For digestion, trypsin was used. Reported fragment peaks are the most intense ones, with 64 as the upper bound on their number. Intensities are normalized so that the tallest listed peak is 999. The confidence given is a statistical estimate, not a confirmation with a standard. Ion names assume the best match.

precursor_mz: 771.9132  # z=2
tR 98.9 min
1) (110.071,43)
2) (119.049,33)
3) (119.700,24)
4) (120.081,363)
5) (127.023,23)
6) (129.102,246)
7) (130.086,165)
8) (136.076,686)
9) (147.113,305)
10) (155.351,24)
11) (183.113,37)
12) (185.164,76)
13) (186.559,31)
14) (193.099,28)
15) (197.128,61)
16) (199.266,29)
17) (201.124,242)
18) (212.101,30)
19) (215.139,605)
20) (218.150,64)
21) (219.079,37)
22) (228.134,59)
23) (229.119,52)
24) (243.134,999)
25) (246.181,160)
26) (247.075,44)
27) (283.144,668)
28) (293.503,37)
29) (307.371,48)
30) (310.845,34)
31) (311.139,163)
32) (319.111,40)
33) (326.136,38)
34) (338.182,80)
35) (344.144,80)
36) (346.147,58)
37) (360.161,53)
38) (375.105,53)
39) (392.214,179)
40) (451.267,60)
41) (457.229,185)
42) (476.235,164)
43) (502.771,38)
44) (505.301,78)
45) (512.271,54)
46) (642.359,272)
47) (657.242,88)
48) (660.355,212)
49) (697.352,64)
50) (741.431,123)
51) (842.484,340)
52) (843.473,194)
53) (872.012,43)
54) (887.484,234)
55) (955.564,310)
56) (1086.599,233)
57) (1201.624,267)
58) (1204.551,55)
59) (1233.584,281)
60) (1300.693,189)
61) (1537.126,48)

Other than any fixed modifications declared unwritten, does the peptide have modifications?
Nope.

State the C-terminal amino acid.
Lysine, K.

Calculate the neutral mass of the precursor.
1541.812 Da, which is the difference m/z − 1.00728 multiplied by 2.

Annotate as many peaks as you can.
ion	m/z
immonium H	110.071
y1-H2O	129.102
y1-NH3	130.086
y1	147.113
y2-NH3	201.124
a2	215.139
y2	218.150
int. DM-CO	219.079
int. EV	229.119
b2	243.134
int. DM	247.075
int. EVD-H2O	326.136
int. TVH	338.182
int. EVD	344.144
int. DML	360.161
y4	392.214
int. LTVH	451.267
b4	457.229
y5	505.301
y6	642.359
y7	741.431
y9	955.564
y10	1086.599
y11	1201.624
y12	1300.693

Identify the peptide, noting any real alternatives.
LEVDMLTVHLSSAK
Estimated confidence: secure
Runners-up: none